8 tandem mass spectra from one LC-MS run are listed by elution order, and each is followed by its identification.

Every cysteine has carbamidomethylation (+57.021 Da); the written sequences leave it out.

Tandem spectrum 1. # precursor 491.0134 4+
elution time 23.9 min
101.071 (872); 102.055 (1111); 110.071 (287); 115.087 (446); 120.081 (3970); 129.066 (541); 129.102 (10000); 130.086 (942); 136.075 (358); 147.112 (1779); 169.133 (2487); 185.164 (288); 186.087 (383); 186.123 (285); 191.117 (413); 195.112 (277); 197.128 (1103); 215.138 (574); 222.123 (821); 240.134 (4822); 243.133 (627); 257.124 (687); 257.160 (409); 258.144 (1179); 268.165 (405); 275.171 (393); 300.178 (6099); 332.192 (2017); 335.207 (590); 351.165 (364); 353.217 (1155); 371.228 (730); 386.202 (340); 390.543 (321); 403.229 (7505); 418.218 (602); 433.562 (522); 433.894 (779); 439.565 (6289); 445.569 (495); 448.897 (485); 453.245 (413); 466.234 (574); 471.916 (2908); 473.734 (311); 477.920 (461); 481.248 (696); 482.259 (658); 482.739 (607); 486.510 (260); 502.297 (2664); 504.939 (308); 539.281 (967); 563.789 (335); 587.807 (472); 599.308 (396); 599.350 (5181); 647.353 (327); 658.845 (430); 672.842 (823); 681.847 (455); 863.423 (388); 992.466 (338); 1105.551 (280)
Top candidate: EKIESEKGKDAFPVAGQK
Est. probability: 0.90
Matched peaks:
147.11	y1
275.17	y2
332.19	y3
403.23	y4
502.30	y5
599.35	y6
300.18	y6++
258.14	b2
371.23	b3
681.85	b12++
129.10	y1-H2O
130.09	y1-NH3
257.16	y2-H2O
386.20	y4-NH3
240.13	b2-H2O
353.22	b3-H2O
482.26	b4-H2O
563.79	b10-H2O++
599.31	b11-H2O++
672.84	b12-H2O++
102.06	a1
486.51	p-H2O++++
129.07	internal AG
169.13	internal PV-CO
186.09	internal GQ
186.12	internal KG
197.13	internal PV
215.14	internal IE-CO
243.13	internal IE
257.12	internal AGQ
268.17	internal PVA
453.25	internal PVAGQ
101.07	Imm-Q
120.08	Imm-F

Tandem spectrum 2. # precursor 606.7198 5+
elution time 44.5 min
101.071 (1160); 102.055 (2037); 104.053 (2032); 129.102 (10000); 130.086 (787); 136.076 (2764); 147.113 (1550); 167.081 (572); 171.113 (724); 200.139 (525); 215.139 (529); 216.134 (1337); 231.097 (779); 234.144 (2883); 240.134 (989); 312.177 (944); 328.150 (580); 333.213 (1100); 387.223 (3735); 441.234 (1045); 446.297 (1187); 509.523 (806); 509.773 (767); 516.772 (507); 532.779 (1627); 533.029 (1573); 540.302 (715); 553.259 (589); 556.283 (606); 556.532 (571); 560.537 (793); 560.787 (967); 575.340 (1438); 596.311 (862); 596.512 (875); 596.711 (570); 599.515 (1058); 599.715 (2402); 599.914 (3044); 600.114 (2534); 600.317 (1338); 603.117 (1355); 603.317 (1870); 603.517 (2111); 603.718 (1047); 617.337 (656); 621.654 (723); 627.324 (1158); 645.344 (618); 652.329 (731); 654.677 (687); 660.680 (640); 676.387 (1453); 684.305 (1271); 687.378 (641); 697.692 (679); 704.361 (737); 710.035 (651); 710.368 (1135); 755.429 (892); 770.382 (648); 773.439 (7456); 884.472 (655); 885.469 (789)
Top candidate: EEKPSVSKEEKPSVSKVEMQPTELVSK
Est. probability: 0.90
Matched peaks:
147.11	y1
234.14	y2
333.21	y3
446.30	y4
575.34	y5
676.39	y6
773.44	y7
387.22	y7++
516.77	y9++
885.47	b8
710.37	b19+++
129.10	y1-H2O
130.09	y1-NH3
216.13	y2-H2O
215.14	y4-NH3++
755.43	y7-H2O
884.47	y8-NH3
553.26	b5-H2O
652.33	b6-H2O
627.32	b11-H2O++
102.06	a1
231.10	a2
603.12	p-H2O^5
603.32	p-NH3^5
328.15	internal PTE
441.23	internal PTEL
540.30	internal PTELV
101.07	Imm-Q
104.05	Imm-M
603.52	p-NH3^5 isotope
603.72	p-NH3^5 2nd isotope

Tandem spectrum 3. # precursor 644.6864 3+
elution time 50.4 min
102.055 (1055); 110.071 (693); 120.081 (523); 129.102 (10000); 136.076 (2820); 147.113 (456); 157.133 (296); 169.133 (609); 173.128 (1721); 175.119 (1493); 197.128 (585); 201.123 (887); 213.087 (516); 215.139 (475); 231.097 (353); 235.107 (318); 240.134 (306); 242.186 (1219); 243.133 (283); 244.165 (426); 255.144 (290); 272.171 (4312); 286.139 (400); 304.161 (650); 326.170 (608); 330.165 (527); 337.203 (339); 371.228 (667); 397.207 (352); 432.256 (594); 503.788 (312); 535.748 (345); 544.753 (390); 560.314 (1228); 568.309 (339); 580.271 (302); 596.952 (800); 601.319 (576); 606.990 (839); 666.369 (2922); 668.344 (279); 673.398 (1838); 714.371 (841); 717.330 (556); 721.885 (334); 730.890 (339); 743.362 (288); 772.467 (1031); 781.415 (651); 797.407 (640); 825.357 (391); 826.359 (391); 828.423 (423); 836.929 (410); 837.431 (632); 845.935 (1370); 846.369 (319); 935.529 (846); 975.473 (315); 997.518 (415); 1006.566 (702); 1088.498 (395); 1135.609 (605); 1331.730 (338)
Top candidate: LKETEPVEAYVIQKER
Est. probability: 0.99
Matched peaks:
175.12	y1
304.16	y2
432.26	y3
560.31	y4
673.40	y5
337.20	y5++
772.47	y6
935.53	y7
1006.57	y8
503.79	y8++
1135.61	y9
568.31	y9++
1331.73	y11
666.37	y11++
730.89	y12++
781.42	y13++
845.94	y14++
606.99	y15+++
242.19	b2
371.23	b3
601.32	b5
997.52	b9
721.89	y12-H2O++
836.93	y14-H2O++
169.13	internal PV-CO
197.13	internal PV
213.09	internal ET-H2O
231.10	internal ET
235.11	internal AY
326.17	internal EPV
397.21	internal PVEA
102.06	Imm-E
136.08	Imm-Y
837.43	y14-H2O++ isotope

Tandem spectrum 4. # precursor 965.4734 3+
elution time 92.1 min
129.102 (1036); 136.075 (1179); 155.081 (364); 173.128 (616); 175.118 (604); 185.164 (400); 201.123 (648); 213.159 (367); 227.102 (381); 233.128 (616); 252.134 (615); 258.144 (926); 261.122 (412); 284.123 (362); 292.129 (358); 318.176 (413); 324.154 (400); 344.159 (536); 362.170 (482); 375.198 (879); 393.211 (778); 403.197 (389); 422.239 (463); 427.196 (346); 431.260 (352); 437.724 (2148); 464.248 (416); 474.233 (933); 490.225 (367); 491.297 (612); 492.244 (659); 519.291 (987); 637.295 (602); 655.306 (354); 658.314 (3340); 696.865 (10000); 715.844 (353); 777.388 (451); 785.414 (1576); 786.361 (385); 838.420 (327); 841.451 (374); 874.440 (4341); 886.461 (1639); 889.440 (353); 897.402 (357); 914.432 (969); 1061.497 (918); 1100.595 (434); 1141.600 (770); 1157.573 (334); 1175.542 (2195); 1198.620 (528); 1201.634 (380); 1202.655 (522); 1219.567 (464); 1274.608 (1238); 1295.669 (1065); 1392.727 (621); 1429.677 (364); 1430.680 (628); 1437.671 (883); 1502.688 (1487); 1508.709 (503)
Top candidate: MKETIQGTGSWGPEPPGPGIPPAYSSPR
Est. probability: 0.90
Matched peaks:
175.12	y1
777.39	y7
874.44	y8
437.72	y8++
1141.60	y11
1198.62	y12
1295.67	y13
1392.73	y14
696.87	y14++
838.42	y17++
889.44	b8
1219.57	b11
1502.69	b14
155.08	internal GP
227.10	internal PE
252.13	internal PPG
258.14	internal KE
284.12	internal GPE
324.15	internal PEP
422.24	internal PGPGI
519.29	internal PPGPGI
136.08	Imm-Y

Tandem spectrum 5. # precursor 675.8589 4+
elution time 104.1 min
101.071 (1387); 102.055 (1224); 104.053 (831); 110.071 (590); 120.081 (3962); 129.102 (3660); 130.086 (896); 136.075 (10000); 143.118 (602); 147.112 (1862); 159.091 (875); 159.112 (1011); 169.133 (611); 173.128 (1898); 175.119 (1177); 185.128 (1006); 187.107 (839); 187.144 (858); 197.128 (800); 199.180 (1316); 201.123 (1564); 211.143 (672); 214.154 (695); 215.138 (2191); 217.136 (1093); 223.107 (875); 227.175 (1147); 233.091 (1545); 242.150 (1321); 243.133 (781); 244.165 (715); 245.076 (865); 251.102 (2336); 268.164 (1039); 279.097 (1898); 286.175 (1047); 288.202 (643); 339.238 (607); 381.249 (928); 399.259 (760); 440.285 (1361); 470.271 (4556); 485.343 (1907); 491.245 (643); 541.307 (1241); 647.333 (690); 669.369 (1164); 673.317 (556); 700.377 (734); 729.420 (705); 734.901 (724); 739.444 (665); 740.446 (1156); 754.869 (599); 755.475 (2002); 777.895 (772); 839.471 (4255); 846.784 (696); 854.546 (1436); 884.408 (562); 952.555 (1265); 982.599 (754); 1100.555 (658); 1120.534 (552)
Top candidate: YDLSRPTASQLEDELQVGNVPLKK
Est. probability: 0.90
Matched peaks:
147.11	y1
485.34	y4
755.48	y7
854.55	y8
982.60	y9
734.90	y13++
279.10	b2
129.10	y1-H2O
130.09	y1-NH3
251.10	a2
339.24	internal PLK
101.07	Imm-Q
102.06	Imm-E
136.08	Imm-Y

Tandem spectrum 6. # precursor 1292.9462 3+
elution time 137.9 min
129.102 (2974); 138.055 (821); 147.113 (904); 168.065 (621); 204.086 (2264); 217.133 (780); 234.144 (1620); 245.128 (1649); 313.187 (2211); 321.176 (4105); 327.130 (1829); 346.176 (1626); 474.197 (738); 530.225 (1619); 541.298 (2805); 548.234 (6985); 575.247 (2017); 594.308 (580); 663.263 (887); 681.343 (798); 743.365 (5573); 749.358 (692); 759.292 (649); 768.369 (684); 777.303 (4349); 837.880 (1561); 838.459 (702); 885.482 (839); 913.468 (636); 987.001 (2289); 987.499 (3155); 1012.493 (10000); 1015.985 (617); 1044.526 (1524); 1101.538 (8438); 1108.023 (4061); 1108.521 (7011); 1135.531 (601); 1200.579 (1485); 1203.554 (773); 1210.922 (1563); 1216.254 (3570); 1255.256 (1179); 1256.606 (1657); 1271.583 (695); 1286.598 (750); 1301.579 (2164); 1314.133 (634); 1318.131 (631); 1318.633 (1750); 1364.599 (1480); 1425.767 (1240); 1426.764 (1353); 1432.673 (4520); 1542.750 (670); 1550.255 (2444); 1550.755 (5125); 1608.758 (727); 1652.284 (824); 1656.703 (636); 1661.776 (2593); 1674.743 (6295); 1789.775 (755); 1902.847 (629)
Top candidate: NDPFTSDPFTKNPSLPSKLDPFESSDPFSSSSVSSK isolated at M+1
Est. probability: 0.90
Matched peaks:
147.11	y1
234.14	y2
321.18	y3
594.31	y6
681.34	y7
768.37	y8
1012.49	y10
1301.58	y13
1674.74	y16
837.88	y16++
1789.78	y17
1902.85	y18
1015.99	y19++
1108.02	y21++
1256.61	y24++
1550.26	y29++
1216.25	y34+++
327.13	b3
474.20	b4
575.25	b5
777.30	b7
1364.60	b12
1661.78	b15
1101.54	b20++
1432.67	b26++
129.10	y1-H2O
759.29	b7-H2O
1286.60	p-H2O+++
217.13	internal PF-CO
245.13	internal PF
313.19	internal PSK
346.18	internal PFT
541.30	internal PSKLD
548.23	internal PFTSD
663.26	internal PFESSD
1108.52	y21++ isotope
1550.76	y29++ isotope

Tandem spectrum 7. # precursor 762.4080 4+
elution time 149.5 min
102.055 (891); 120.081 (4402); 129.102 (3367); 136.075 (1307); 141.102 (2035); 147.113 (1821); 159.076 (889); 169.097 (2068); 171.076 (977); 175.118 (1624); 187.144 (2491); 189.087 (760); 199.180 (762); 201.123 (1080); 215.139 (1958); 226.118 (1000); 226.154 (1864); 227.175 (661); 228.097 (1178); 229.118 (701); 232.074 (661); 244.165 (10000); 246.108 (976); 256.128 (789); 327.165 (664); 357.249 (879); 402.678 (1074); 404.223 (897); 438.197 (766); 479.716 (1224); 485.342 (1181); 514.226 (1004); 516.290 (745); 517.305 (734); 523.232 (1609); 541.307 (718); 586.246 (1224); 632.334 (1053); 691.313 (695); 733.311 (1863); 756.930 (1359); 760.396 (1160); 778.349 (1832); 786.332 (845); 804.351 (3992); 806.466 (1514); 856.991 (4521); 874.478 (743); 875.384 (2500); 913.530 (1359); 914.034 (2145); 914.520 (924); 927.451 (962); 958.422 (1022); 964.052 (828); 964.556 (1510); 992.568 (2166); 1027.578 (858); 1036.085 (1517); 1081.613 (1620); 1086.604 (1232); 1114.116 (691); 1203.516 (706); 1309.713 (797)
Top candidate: APSAGSDFAATSGTLTVTNLLEKVDDKIPK
Est. probability: 0.85
Matched peaks:
147.11	y1
244.17	y2
357.25	y3
485.34	y4
756.93	y13++
806.47	y14++
856.99	y15++
913.53	y16++
964.05	y17++
992.57	y18++
1036.09	y19++
1086.60	y20++
169.10	b2
256.13	b3
327.17	b4
586.25	b7
733.31	b8
804.35	b9
875.38	b10
129.10	y1-H2O
226.15	y2-H2O
1027.58	y19-NH3++
786.33	b9-H2O
958.42	b11-H2O
1203.52	b14-H2O
141.10	a2
159.08	internal SA
171.08	internal TS-H2O
187.14	internal TL-CO
189.09	internal TS
199.18	internal LL-CO
201.12	internal TV
215.14	internal TL
227.18	internal LL
228.10	internal TSG-H2O
246.11	internal TSG
102.06	Imm-E
120.08	Imm-F
914.03	y16++ isotope
964.56	y17++ isotope

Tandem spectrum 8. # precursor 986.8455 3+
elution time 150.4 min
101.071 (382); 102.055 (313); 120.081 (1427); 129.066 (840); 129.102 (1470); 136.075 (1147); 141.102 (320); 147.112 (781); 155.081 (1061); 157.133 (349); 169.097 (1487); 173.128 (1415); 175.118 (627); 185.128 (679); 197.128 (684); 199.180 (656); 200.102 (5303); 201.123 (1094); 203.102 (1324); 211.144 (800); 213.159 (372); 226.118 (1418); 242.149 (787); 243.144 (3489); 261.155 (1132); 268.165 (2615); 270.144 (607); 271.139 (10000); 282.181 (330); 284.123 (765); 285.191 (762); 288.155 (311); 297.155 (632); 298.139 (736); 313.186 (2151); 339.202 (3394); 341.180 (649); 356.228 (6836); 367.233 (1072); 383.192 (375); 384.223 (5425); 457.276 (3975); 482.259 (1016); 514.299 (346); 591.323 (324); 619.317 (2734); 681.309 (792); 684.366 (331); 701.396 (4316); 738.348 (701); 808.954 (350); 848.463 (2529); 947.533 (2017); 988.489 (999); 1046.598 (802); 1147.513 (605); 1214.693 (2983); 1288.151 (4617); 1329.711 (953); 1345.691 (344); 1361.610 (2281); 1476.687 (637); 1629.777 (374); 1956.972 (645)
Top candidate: AGAALPAELAHPAAECVDPAVVFPFPVNK
Est. probability: 0.99
Matched peaks:
147.11	y1
261.16	y2
457.28	y4
701.40	y6
848.46	y7
947.53	y8
1046.60	y9
1214.69	y11
1329.71	y12
1956.97	y18
1288.15	y24++
129.07	b2
200.10	b3
271.14	b4
384.22	b5
129.10	y1-H2O
243.14	y2-H2O
684.37	y6-NH3
101.07	a2
356.23	a5
141.10	internal PA-CO
157.13	internal AL-CO
169.10	internal PA
185.13	internal AL
197.13	internal PV
211.14	internal LP
268.17	internal PAV
282.18	internal ALP
284.12	internal DPA
298.14	internal PAE
313.19	internal GAAL
367.23	internal PAVV
383.19	internal VDPA
482.26	internal PAELA
514.30	internal PAVVF
619.32	internal PAELAH
102.06	Imm-E
120.08	Imm-F

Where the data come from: The sample derives from Homo sapiens. Experimental condition: method: strong cation exchange fractionation; extract: strong cation exchange peptide fraction; fraction: SCX fraction 5. Proteins were digested with trypsin. The peptide ions were fragmented by HCD.